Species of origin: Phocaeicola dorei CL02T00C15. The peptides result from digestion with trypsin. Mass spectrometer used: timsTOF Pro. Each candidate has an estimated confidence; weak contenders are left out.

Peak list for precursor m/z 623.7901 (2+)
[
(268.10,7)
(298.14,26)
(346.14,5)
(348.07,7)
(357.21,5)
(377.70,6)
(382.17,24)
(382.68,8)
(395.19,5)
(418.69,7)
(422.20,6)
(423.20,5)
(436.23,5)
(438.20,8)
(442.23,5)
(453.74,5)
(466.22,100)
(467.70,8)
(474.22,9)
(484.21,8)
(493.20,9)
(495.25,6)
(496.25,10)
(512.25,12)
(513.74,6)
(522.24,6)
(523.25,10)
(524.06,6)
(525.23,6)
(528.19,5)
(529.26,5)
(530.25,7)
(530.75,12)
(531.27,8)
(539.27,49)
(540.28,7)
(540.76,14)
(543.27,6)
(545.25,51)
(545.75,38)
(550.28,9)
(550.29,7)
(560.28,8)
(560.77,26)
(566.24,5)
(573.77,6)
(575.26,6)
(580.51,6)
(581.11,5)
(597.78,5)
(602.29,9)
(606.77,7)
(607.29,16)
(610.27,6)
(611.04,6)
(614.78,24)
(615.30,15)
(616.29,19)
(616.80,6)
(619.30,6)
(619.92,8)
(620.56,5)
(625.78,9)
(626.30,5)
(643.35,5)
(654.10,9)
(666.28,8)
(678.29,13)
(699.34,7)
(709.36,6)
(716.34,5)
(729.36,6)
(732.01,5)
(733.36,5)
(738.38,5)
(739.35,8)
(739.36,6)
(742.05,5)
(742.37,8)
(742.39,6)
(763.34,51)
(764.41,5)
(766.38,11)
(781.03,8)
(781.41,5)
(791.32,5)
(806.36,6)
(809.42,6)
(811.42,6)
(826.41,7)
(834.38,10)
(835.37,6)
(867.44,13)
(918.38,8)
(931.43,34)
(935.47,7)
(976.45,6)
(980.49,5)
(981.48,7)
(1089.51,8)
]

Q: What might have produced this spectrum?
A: {"VSEPAPTDQM(+15.99)R": "near certain, 99%"}

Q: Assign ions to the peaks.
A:
b3-H2O 298.14
y6++ 382.17
b4-H2O 395.19
y8++ 466.22
y5-CH4SO 602.29
p-H2O++ 614.78
y5 666.28
y6-CH4SO 699.34
y6 763.34
y7 834.38
y8 931.43

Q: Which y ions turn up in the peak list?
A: y5, y6, y7 and y8.

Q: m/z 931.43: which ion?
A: The ion y8 gives the peak at m/z 931.43; it corresponds to the last 8 residues (PAPTDQMR), charge 1+.

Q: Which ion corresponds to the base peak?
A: You are looking at y8++ at m/z 466.22, which corresponds to the last 8 residues (PAPTDQMR), charge 2+.